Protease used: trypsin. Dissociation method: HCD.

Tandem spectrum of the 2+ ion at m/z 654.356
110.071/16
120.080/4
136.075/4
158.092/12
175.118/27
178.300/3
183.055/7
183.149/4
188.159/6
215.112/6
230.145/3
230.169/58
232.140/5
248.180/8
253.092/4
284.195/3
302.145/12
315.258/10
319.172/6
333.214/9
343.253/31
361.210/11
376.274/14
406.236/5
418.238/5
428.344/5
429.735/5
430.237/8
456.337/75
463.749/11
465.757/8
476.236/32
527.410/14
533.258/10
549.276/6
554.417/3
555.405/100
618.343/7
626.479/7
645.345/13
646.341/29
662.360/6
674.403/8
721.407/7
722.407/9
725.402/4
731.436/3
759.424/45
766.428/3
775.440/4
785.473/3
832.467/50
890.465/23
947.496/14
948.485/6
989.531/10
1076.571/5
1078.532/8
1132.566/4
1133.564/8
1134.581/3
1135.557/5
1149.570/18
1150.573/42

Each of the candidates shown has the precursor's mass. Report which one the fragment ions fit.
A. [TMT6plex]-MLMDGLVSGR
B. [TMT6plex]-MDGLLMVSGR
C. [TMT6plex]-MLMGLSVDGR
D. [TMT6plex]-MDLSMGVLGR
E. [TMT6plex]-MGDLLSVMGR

B, which is [TMT6plex]-MDGLLMVSGR.

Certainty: 0.99
Peak labels: 175.12 = y1 +R | 232.14 = y2 +G | 319.17 = y3 +S | 418.24 = y4 +V | 549.28 = y5 +M | 662.36 = y6 +L | 775.44 = y7 +L | 832.47 = y8 +G | 947.50 = y9 +D | 361.21 = b1 +[TMT6plex]-M | 476.24 = b2 +D | 533.26 = b3 +G | 646.34 = b4 +L | 759.42 = b5 +L | 890.47 = b6 +M | 989.53 = b7 +V | 1076.57 = b8 +S | 158.09 = y1-17 | 215.11 = y2-17 | 302.15 = y3-17 | 333.21 = a1 | 618.34 = a4 | 645.35 = precursor-18(2+) | 284.20 = int(GLL) | 230.17 = intact tag